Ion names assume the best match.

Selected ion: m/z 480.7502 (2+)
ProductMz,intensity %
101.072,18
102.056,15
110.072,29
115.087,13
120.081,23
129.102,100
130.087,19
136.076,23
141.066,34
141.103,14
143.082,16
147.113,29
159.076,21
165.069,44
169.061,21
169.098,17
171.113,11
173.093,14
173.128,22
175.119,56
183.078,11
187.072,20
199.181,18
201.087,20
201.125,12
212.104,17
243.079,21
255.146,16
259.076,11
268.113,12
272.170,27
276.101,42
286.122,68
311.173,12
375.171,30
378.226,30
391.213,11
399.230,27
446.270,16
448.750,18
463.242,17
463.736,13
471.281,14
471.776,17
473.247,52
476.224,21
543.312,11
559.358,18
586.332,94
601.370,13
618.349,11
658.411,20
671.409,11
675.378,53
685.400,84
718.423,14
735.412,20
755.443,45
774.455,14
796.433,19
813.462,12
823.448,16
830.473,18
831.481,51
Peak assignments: 175.119 = y1 | 272.170 = y2 | 473.247 = y4 | 586.332 = y5 | 685.400 = y6 | 813.462 = y7 | 276.101 = b2 | 375.171 = b3 | 255.146 = y2-NH3 | 796.433 = y7-NH3 | 212.104 = b2-CH4SO | 259.076 = b2-NH3 | 311.173 = b3-CH4SO | 448.750 = prec-CH4SO 2+ | 101.072 = imm. Q
Matches:
  M[Oxidation]QVLSNPR (high)
Molecular formula: C39H69N13O13S; Intensity explained: 31%; Bonds covered: 6 of 7; From protein: 3,4-dihydroxy-2-butanone 4-phosphate synthase (ribB, A0AAW9D3I5); Observed mass: 959.486 Da

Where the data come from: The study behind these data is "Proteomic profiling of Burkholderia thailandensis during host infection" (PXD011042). Species listed for the study: Homo sapiens and Burkholderia thailandensis. Protein digestion was performed with trypsin. The experiment used Q Exactive as its mass spectrometer.